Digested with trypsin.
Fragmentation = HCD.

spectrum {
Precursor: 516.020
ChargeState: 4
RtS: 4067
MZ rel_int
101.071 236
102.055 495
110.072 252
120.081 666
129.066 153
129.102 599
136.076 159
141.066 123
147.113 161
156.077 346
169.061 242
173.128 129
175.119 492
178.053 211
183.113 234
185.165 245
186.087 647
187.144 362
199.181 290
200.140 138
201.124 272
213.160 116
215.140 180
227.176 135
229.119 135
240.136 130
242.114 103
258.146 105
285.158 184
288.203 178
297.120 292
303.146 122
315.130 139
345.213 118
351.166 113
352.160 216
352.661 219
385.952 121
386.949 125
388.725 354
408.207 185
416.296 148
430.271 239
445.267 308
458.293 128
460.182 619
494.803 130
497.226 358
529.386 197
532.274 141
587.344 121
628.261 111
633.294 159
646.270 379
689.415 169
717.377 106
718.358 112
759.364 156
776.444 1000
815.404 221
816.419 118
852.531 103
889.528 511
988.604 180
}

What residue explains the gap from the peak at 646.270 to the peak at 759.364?
The match is leucine or isoleucine (L/I): gap 113.094, residue mass 113.084.

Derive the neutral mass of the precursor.
M = (m/z − 1.00728) × 4 = 2060.051 Da.

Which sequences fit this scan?
AKDDSELEGQVISC[Carbamidomethyl]LKLR
Est. probability: 99%

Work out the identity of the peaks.
m/z 776.444: y(6)
m/z 889.528: y(7)
m/z 102.055: imm. E
m/z 175.119: y(1)
m/z 646.270: b(6)
m/z 388.725: y(6)(2+)
m/z 445.267: y(7)(2+)
m/z 101.071: imm. Q
m/z 183.113: b(2)-NH3
m/z 529.386: y(4)
m/z 285.158: int GQV
m/z 988.604: y(8)
m/z 288.203: y(2)
m/z 689.415: y(5)
m/z 759.364: b(7)
m/z 416.296: y(3)
m/z 315.130: b(6)-NH3(2+)
m/z 200.140: b(2)
m/z 494.803: y(8)(2+)
m/z 587.344: y(10)(2+)
m/z 345.213: y(5)(2+)
m/z 628.261: b(6)-H2O